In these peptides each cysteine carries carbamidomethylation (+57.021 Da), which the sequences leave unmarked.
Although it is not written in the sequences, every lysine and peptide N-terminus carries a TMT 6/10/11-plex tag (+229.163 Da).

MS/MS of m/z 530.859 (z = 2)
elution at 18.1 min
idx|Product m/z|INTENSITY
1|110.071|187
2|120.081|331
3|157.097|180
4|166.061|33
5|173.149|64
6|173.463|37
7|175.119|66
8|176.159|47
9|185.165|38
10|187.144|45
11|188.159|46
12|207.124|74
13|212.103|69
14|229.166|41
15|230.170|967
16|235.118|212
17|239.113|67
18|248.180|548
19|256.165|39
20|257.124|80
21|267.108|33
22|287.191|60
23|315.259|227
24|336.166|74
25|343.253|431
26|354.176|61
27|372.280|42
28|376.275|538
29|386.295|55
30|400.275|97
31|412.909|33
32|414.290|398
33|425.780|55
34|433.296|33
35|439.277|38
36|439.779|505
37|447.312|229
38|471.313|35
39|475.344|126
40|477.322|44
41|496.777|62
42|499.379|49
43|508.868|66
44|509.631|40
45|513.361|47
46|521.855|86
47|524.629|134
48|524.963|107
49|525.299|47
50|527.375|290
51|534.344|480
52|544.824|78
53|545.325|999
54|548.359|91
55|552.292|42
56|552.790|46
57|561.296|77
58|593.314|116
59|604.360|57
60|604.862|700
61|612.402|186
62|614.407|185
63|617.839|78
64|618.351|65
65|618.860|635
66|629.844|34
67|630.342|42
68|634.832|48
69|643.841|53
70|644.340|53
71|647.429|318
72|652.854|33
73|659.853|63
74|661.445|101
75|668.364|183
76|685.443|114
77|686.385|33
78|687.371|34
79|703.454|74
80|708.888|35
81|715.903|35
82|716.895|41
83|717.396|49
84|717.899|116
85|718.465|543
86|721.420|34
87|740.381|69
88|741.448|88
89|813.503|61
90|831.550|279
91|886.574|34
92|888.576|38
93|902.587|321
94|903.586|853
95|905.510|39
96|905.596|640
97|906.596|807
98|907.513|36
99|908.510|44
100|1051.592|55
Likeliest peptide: GLLLFLR, probability 80%
Neutral mass: 1059.703 Da
Fragment assignments: y1 +R 175.12 | y4 +LFL 548.36 | y5 +L 661.45 | b1 +G 287.19 | b2 +L 400.28 | b3 +L 513.36 | a2 372.28 | prec-H2O++ 521.86 | imm F 120.08 | cleaved tag 230.17

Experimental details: The sample was prepared from Thermochaetoides thermophila. Experimental condition: strain: CGMCC 3.17990; material: mycelium; medium: CCM medium; time: 3 days growth; temperature: 30, 50 and 55 °C mixed in one TMT set; fraction: 7. Digest: trypsin. Instrument used: Q Exactive Plus. Fragmentation used: HCD.